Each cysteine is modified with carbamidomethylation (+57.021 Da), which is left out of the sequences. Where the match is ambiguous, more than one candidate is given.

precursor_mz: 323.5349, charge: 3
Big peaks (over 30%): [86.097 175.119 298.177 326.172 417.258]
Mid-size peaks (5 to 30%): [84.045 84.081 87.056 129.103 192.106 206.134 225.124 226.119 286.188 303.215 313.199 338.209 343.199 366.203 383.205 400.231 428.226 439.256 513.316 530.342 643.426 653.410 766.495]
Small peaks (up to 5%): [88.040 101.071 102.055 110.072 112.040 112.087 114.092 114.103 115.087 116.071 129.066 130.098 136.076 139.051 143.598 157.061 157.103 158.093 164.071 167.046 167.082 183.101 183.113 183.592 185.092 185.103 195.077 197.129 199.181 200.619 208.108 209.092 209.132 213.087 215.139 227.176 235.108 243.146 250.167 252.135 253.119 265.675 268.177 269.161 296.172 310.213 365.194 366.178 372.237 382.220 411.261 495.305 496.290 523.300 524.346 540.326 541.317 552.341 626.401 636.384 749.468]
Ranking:
  (pyro)-ELTINIRK: tentative, 55%
  (pyro)-ELTIINRK: tentative, 40%
The peaks leave doubt about the order of one residue pair.
Precursor neutral mass: 967.583 Da
Peak identities, assuming the first: {"a(1)": 84.045, "immonium K-NH3": 84.081, "immonium L/I": 86.097, "immonium N": 87.056, "immonium E": 102.055, "b(1)": 112.040, "immonium R-NH3": 112.087, "y(1)-H2O": 129.103, "y(2)-NH3^2": 143.598, "a(2)": 197.129, "int. LT": 215.139, "b(2)": 225.124, "y(4)^2": 265.675, "y(2)-NH3": 286.188, "a(3)": 298.177, "y(2)": 303.215, "b(3)": 326.172, "a(4)": 411.261, "b(4)": 439.256, "y(4)-NH3": 513.316, "y(4)": 530.342, "y(5)-NH3": 626.401, "y(5)": 643.426}

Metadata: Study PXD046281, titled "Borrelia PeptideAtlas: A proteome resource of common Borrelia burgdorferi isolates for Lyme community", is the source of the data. The specimen is from Borreliella burgdorferi. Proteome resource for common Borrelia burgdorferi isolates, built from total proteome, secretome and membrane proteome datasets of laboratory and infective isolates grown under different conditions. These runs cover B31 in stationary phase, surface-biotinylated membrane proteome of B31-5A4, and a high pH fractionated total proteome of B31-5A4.